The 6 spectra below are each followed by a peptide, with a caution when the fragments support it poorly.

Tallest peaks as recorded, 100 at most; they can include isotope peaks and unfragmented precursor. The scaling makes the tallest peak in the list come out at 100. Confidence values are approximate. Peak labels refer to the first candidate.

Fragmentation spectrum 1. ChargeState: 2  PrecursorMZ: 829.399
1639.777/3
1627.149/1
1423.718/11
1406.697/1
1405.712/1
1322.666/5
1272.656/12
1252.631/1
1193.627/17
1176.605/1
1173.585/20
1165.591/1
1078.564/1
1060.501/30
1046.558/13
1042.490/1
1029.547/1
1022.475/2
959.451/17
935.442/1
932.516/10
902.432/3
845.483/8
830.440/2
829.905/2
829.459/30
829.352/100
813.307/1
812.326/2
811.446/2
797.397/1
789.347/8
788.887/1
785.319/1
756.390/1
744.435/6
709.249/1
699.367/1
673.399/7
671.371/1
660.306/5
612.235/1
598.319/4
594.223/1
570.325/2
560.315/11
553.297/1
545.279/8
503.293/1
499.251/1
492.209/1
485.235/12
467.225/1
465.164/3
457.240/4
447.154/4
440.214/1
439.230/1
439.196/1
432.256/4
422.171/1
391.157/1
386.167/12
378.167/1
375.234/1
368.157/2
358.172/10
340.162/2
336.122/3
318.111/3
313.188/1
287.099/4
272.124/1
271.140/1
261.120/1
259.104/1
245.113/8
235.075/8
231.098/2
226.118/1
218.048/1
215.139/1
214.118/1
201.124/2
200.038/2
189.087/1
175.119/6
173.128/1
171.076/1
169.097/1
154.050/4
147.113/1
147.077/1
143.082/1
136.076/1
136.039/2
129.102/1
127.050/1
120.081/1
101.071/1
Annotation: nothing assigned
Peptide candidates: not identified

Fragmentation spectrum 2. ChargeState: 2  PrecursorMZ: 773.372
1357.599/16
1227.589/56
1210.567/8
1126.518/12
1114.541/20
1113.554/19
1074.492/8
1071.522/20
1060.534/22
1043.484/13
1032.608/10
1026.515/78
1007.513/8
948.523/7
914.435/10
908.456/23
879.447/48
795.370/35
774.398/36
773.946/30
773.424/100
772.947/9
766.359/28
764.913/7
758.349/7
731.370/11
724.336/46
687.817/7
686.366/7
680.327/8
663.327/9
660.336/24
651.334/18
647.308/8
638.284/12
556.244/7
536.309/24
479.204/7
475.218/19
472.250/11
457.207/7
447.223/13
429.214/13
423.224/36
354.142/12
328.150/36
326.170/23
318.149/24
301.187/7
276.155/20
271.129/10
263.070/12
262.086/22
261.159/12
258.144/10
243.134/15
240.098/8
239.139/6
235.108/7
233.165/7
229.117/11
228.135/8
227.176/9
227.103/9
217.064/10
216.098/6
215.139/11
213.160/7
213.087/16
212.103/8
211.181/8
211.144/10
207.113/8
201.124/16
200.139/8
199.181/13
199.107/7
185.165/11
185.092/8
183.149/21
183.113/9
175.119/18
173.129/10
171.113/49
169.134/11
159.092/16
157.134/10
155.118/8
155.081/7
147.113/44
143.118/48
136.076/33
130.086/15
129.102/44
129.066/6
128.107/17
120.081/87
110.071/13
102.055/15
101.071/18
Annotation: 147.11 = y1, 556.24 = y4, 724.34 = y6, 795.37 = y7, 908.46 = y8, 1071.52 = y9, 271.13 = b2, 328.15 = b3, 475.22 = b4, 638.28 = b5, 129.10 = y1-H2O, 130.09 = y1-NH3, 660.34 = y6-CH4SO, 731.37 = y7-CH4SO, 457.21 = b4-H2O, 128.11 = a1, 243.13 = a2, 447.22 = a4, 120.08 = imm(F), 136.08 = imm(Y)
Peptide candidates:
* [+42.0106]-LDGFYIAPAFM[+15.9949]DK - 85%
* other - 15%
Modifications: acetylation on the N-terminus and oxidation on M11

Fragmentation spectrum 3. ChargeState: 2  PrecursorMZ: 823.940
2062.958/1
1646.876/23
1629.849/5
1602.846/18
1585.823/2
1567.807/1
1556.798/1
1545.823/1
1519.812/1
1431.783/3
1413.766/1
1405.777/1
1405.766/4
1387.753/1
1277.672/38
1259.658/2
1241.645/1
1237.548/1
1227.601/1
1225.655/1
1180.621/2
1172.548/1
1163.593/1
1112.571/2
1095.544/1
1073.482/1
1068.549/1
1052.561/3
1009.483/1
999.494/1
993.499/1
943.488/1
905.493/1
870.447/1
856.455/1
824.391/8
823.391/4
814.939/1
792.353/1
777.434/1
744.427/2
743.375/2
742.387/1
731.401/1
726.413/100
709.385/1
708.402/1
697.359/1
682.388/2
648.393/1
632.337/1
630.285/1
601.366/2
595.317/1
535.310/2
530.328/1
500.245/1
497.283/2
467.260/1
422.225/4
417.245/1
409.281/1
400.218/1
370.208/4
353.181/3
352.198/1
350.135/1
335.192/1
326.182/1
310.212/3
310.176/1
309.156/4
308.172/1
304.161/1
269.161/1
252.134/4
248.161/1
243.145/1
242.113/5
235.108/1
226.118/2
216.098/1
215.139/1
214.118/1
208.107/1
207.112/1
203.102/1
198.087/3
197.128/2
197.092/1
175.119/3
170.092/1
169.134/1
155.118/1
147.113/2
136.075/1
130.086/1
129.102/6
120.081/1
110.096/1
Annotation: 147.11 = y1, 248.16 = y2, 335.19 = y3, 422.23 = y4, 535.31 = y5, 648.39 = y6, 777.43 = y7, 905.49 = y8, 1052.56 = y9, 1180.62 = y10, 1277.67 = y11, 1405.77 = y12, 1519.81 = y13, 242.11 = b2, 370.21 = b3, 467.26 = b4, 595.32 = b5, 742.39 = b6, 870.45 = b7, 999.49 = b8, 500.25 = b8^2, 1112.57 = b9, 1225.66 = b10, 129.10 = y1-H2O, 130.09 = y1-NH3, 1163.59 = y10-NH3, 1259.66 = y11-H2O, 1387.75 = y12-H2O, 352.20 = b3-H2O, 353.18 = b3-NH3, 1095.54 = b9-NH3, 214.12 = a2, 814.94 = prec-H2O^2, 1646.88 = prec, 630.29 = internal PQFQE, 743.38 = internal PQFQEI, 120.08 = imm(F)
Peptide candidates:
* [+26.0157]-TNKPQFQEIISSTK - 85%
* other - 15%
Modifications: an acetaldehyde adduct on the N-terminus

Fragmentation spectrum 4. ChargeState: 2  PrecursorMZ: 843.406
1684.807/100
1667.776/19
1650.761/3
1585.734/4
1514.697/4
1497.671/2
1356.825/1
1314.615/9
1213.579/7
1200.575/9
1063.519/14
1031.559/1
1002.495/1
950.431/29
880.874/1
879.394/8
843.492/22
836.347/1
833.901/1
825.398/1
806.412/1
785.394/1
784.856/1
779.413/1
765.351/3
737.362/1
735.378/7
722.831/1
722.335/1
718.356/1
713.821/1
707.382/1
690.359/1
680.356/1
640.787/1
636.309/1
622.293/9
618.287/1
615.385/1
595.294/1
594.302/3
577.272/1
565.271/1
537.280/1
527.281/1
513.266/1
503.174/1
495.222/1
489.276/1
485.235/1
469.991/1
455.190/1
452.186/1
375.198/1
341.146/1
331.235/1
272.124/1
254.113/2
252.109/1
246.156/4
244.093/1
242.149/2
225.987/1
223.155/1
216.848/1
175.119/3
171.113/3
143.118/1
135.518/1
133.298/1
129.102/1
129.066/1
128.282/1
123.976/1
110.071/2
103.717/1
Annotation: 175.12 = y1, 246.16 = y2, 375.20 = y3, 618.29 = y5, 765.35 = y6, 879.39 = y7, 950.43 = y8, 1063.52 = y9, 1200.58 = y10, 1314.62 = y11, 722.34 = y12^2, 1514.70 = y13, 1585.73 = y14, 171.11 = b2, 242.15 = b3, 485.24 = b5, 622.29 = b6, 735.38 = b7, 806.41 = b8, 713.82 = y12-NH3^2, 1497.67 = y13-NH3, 784.86 = y14-NH3^2, 718.36 = b7-NH3, 143.12 = a2, 594.30 = a6, 707.38 = a7, 833.90 = prec-H2O^2, 1684.81 = prec, 244.09 = internal EN, 252.11 = internal NH, 254.11 = internal AAE-H2O, 272.12 = internal AAE, 452.19 = internal AENH, 110.07 = imm(H), 722.83 = y12^2 isotope
Peptide candidates:
* VAAENHIANFNEEAR at M+1 - 99%
Modifications: none

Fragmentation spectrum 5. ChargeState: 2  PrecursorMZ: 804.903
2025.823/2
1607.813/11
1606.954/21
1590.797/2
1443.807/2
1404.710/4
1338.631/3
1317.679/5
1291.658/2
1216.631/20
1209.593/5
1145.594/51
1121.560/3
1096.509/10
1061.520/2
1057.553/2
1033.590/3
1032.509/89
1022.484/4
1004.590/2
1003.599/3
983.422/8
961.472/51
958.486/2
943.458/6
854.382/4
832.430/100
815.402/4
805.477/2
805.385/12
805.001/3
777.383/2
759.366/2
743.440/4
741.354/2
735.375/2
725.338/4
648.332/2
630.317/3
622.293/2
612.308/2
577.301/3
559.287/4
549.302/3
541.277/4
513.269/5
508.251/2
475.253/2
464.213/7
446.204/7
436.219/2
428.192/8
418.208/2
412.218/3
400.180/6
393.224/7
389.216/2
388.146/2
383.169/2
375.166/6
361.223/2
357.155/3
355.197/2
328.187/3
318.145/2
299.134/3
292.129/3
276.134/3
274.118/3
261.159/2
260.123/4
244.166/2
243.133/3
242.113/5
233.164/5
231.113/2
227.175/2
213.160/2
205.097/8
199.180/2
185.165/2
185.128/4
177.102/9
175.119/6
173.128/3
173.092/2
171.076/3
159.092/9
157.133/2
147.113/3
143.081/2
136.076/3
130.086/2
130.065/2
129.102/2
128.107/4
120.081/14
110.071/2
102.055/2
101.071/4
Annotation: 175.12 = y1, 393.22 = y3, 508.25 = y4, 622.29 = y5, 735.38 = y6, 832.43 = y7, 961.47 = y8, 1032.51 = y9, 1145.59 = y10, 1216.63 = y11, 1317.68 = y12, 1404.71 = y13, 205.10 = b2, 292.13 = b3, 464.21 = b5, 577.30 = b6, 648.33 = b7, 777.38 = b8, 815.40 = y7-NH3, 943.46 = y8-H2O, 274.12 = b3-H2O, 375.17 = b4-H2O, 446.20 = b5-H2O, 559.29 = b6-H2O, 759.37 = b8-H2O, 177.10 = a2, 436.22 = a5, 549.30 = a6, 157.13 = internal AL-CO, 173.09 = internal TA, 185.13 = internal AL, 242.11 = internal STA-H2O, 260.12 = internal STA, 102.06 = imm(E), 120.08 = imm(F)
Peptide candidates:
* GFSTALAEPLNDAFR - 75%
* other - 25%

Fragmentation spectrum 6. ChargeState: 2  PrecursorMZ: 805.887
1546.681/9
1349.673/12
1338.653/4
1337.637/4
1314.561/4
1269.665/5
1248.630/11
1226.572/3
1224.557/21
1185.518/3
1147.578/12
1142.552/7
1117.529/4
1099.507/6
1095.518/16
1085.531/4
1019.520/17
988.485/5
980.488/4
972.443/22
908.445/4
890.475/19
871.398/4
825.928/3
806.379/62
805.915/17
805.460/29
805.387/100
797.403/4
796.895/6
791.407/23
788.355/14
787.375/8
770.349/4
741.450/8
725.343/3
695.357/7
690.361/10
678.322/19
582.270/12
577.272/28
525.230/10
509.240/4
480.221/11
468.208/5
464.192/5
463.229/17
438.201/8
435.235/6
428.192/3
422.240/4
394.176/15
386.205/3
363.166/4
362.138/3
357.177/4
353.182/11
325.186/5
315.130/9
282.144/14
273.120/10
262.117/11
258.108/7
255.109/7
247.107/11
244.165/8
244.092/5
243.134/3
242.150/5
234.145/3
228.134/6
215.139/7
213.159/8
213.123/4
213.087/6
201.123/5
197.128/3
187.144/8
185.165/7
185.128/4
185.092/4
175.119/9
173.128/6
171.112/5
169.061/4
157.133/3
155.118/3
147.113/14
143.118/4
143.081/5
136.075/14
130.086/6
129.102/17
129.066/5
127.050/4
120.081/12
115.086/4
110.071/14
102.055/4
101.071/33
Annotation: 147.11 = y1, 422.24 = y3, 582.27 = y4, 695.36 = y5, 980.49 = y8, 1095.52 = y9, 1224.56 = y10, 1337.64 = y11, 273.12 = b3, 386.21 = b4, 129.10 = y1-H2O, 130.09 = y1-NH3, 678.32 = y5-NH3, 791.41 = y6-NH3, 127.05 = b2-H2O, 255.11 = b3-H2O, 101.07 = imm(Q), 102.06 = imm(E), 120.08 = imm(F)
Peptide candidates:
* GSQLEDGDIIC[+57.0215]FQK at M+1 - 90%
Modifications: carbamidomethylation on C11

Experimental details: Sample organism: Nicotiana benthamiana. Enzyme used for proteolysis: trypsin. Multiply charged fragments may be listed at their singly charged m/z, since the data were charge-deconvoluted.